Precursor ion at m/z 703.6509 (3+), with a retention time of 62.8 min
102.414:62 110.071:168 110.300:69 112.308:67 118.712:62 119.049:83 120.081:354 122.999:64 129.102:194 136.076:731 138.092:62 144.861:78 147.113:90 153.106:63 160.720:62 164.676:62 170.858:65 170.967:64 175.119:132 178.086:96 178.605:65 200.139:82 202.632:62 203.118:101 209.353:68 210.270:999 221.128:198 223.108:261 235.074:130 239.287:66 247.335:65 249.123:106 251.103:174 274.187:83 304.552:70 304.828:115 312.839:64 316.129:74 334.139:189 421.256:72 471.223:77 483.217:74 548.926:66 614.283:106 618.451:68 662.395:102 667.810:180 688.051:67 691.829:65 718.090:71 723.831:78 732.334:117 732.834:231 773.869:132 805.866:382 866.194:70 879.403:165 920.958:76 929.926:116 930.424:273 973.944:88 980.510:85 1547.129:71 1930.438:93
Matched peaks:
immonium H	110.071
immonium F	120.081
immonium Y	136.076
y1	175.119
a2	223.108
b2	251.103
y2	274.187
b3-H2O	334.139
y3	421.256
y5	662.395
y11^2	667.810
y12^2	732.334
y13-CH4SO^2	773.869
y13^2	805.866
y14^2	879.403
y15^2	929.926
Rank 1: YSTFFESM(+15.99)DDHAQLFVR
Probability: 99%
Lower-ranked matches: none
PTMs: oxidation on M8 | Elemental formula: C95H133N23O30S | Calculated mass: 2107.9309 Da | Precursor mass error: -0.0 ppm | Share of listed intensity explained: 39% | Protein: Exo-glucosaminidase LytG (lytG, O32083) | Residues: 129-145 | Observed mass: 2107.931 Da

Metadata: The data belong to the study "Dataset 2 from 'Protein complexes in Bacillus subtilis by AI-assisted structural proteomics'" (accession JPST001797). The sample was prepared from Bacillus subtilis subsp. subtilis str. 168. In-cell DSSO crosslinking, lysis, insoluble debris fraction, tryptic digestion, SCX enrichment/fractionation then peptide SEC; LC-MS/MS on Q Exactive HF with Ultimate 3000 UHPLC. Sample details: strain: 168; material: cell debris (insoluble fraction); treatment: in-cell crosslinking with DSSO; fraction: SCX 14. The peptides result from digestion with trypsin. Data were collected on Q Exactive HF.